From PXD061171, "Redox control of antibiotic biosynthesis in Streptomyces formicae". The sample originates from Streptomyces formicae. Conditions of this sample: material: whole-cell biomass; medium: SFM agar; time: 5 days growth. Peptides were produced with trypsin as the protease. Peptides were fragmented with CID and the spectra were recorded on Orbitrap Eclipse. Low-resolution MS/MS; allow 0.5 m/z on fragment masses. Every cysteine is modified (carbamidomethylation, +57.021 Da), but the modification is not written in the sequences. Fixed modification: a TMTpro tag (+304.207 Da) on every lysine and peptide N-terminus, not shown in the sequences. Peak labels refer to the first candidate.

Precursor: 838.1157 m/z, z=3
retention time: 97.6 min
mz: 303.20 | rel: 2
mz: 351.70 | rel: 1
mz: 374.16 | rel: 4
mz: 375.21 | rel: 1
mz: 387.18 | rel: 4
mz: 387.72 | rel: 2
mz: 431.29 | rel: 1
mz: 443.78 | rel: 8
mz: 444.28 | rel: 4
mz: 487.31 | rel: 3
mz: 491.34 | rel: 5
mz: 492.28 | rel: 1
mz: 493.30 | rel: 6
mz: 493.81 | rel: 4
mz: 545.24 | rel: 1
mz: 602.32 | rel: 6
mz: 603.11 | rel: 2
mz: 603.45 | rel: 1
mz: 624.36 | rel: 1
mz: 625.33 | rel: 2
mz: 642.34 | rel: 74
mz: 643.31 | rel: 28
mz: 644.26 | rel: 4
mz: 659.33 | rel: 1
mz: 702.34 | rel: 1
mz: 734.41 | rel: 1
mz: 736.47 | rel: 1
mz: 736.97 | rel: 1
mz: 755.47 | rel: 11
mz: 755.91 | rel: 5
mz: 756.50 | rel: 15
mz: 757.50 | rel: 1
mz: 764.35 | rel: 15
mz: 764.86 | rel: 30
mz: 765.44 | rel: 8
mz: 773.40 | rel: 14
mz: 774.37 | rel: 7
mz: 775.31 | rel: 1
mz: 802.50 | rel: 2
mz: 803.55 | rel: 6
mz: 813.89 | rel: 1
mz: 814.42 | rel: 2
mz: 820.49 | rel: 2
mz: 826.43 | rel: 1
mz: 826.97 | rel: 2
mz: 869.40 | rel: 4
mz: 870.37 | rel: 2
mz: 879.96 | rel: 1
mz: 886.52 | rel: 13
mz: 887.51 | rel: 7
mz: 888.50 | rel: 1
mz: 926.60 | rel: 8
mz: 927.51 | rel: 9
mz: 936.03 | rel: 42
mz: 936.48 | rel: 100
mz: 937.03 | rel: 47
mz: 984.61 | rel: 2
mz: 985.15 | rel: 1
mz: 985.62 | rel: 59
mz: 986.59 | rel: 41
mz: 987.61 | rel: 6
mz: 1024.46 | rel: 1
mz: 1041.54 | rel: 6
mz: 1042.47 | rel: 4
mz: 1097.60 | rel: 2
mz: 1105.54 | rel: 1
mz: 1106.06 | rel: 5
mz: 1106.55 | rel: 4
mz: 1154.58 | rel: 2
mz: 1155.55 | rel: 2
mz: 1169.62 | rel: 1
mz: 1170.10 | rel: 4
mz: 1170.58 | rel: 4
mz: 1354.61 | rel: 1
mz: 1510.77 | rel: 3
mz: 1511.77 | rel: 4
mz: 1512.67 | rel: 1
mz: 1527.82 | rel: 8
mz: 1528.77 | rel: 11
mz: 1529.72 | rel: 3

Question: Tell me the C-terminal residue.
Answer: That is arginine (R).

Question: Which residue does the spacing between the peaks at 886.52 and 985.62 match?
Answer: The distance between the peaks is 99.10, which fits the residue mass of valine (V), 99.07.

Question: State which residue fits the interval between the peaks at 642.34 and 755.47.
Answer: Observed difference: 113.13. Matching residue: leucine or isoleucine (L/I). Residue mass: 113.08.

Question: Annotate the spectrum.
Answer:
* 491.34 = b1
* 492.28 = b1 13C
* 625.33 = y5-NH3
* 642.34 = y5
* 643.31 = y5 13C
* 755.47 = y6
* 756.50 = b4-NH3
* 757.50 = b4-NH3 13C
* 764.86 = y13++
* 773.40 = b4
* 774.37 = b4 13C
* 869.40 = y7
* 870.37 = y7 13C
* 886.52 = b5
* 887.51 = b5 13C
* 926.60 = y8
* 936.48 = b14++
* 984.61 = b15++
* 985.62 = b6
* 986.59 = b6 13C
* 1154.58 = y10
* 1510.77 = y13-NH3
* 1527.82 = y13

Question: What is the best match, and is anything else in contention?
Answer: WPNALVPFEIDGNLPNQQR (prob. 0.99)

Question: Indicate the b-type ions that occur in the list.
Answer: b1, b4, b5, b6, b14 and b15.